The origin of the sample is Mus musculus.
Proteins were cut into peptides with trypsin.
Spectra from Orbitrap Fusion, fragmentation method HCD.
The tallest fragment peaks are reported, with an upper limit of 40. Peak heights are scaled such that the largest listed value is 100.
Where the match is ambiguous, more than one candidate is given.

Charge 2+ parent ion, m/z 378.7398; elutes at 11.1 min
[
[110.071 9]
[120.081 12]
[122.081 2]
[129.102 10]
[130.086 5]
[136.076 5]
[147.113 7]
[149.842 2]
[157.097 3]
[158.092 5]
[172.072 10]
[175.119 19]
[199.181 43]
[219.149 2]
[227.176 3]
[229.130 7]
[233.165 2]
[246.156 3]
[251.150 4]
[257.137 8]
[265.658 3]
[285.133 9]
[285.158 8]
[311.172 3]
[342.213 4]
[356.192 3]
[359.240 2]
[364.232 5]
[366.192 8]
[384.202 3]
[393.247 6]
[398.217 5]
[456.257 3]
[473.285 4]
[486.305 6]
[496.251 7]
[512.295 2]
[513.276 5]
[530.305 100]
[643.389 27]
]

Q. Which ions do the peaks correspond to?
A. [(158.092, "y1-NH3"), (172.072, "internal GN"), (175.119, "y1"), (199.181, "a2"), (227.176, "b2"), (229.130, "y2-NH3"), (246.156, "y2"), (265.658, "y5++"), (285.158, "internal IGN"), (342.213, "y3-NH3"), (356.192, "internal GNLA"), (359.240, "y3"), (456.257, "y4-NH3"), (473.285, "y4"), (513.276, "y5-NH3"), (530.305, "y5"), (643.389, "y6")]

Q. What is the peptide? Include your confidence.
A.
1) LIGNLAR (0.99)